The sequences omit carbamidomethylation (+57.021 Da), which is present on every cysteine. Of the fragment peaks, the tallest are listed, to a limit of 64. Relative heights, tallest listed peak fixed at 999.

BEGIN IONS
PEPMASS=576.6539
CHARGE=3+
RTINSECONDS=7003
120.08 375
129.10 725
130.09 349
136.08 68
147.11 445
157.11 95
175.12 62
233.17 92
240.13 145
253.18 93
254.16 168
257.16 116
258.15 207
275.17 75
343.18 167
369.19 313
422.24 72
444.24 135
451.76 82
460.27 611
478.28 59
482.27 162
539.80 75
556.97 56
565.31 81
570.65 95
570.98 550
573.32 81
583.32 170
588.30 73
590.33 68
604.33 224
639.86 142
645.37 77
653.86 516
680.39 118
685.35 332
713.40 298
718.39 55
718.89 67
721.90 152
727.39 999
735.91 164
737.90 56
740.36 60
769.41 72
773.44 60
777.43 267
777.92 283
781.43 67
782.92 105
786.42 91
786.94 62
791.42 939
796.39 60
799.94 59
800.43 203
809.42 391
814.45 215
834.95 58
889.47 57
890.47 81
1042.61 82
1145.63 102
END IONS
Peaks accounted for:
| m/z | ion |
|---|---|
| 147.11 | y1 |
| 275.17 | y2 |
| 422.24 | y3 |
| 460.27 | y7²⁺ |
| 1145.63 | y9 |
| 573.32 | y9²⁺ |
| 680.39 | y11²⁺ |
| 737.90 | y12²⁺ |
| 786.42 | y13²⁺ |
| 254.16 | b2 |
| 369.19 | b3 |
| 482.27 | b4 |
| 583.32 | b5 |
| 809.42 | b7 |
| 539.80 | b9²⁺ |
| 604.33 | b10²⁺ |
| 653.86 | b11²⁺ |
| 727.39 | b12²⁺ |
| 791.42 | b13²⁺ |
| 129.10 | y1-H2O |
| 130.09 | y1-NH3 |
| 257.16 | y2-H2O |
| 258.15 | y2-NH3 |
| 451.76 | y7-NH3²⁺ |
| 777.43 | y13-H2O²⁺ |
| 565.31 | b5-H2O |
| 718.39 | b12-H2O²⁺ |
| 718.89 | b12-NH3²⁺ |
| 782.92 | b13-NH3²⁺ |
| 570.65 | prec-H2O³⁺ |
| 570.98 | prec-NH3³⁺ |
| 120.08 | F immonium |
| 777.92 | y13-H2O²⁺ M+1 |
Peptide: RPDITPELREVFQK, probability 99%
Modifications: none
Share of listed intensity explained: 72%
Bond coverage: 11 of 13
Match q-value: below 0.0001

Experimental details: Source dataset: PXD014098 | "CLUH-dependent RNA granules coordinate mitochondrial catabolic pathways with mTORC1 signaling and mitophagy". Biological source: Mus musculus. The study asks how the mRNA-binding protein CLUH organises mitochondrial metabolism in liver cells in response to nutrients. Label-free proteomics compared primary hepatocytes from liver-specific Cluh knockout mice and wild-type littermates, under basal glucose-rich medium and after 2 h of HBSS starvation. The digesting enzyme was trypsin. The instrument was Q Exactive, and the fragmentation method was HCD.